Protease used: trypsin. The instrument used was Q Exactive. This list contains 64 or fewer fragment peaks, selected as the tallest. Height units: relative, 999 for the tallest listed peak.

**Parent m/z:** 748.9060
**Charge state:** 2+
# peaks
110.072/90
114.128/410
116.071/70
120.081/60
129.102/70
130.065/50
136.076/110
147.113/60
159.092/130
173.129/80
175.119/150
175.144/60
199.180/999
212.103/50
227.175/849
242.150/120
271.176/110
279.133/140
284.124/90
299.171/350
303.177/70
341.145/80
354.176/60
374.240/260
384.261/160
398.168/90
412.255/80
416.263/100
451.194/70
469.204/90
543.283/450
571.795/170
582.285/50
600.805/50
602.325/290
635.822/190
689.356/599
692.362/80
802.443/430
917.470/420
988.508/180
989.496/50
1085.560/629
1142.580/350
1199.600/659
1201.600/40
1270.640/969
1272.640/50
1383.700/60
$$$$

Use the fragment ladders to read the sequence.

The neutral mass is 1495.797 Da for the 2+ precursor at m/z 748.9060.

Series: y; read from: C-terminus; start: water plus a proton (19.018):
y1 175.119: +156.101 = R
y2 303.177: +128.058 = Q
y3 416.263: +113.086 = L/I
y 602.325: +186.062 = possibly W, or A + D, or E + G (order not shown)
y 689.356: +87.031 = S
y 802.443: +113.087 = L/I
y 917.470: +115.027 = D
y 988.508: +71.038 = A
y 1085.560: +97.052 = P
y 1142.580: +57.020 = G
y 1199.600: +57.020 = G
y 1270.640: +71.040 = A
Remaining mass between the last y ion and MH+: 226.16 = tentatively L/I + L/I

b series, N-terminal end first, starting from the mass of a proton (1.007):
b2 227.175: +226.168 = tentatively L/I + L/I
b 412.255: +185.080 = possibly A + N, or G + Q (order not shown)

So far the sequence reads (226.168 Da)AGGPADLS(186.062 Da)LQR, with masses in place of the unread parts. L is written for L/I.

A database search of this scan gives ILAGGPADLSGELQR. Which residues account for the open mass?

226.168 Da is IL, whose residues add up to 226.168.
186.062 Da is GE, whose residues add up to 186.064.
Whole peptide: calculated 1495.799 Da, measured 1495.797.

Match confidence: 0.99
Peak assignments: 175.119 -> y1, 199.180 -> a2, 212.103 -> GGP internal, 227.175 -> b2, 242.150 -> LQ internal, 284.124 -> PAD internal, 299.171 -> LAGG internal, 303.177 -> y2, 341.145 -> GPAD internal, 384.261 -> a5, 412.255 -> b5, 416.263 -> y3, 543.283 -> y10^2, 571.795 -> y11^2, 602.325 -> y5, 635.822 -> y13^2, 689.356 -> y6, 692.362 -> y14^2, 802.443 -> y7, 917.470 -> y8, 988.508 -> y9, 1085.560 -> y10, 1142.580 -> y11, 1199.600 -> y12, 1270.640 -> y13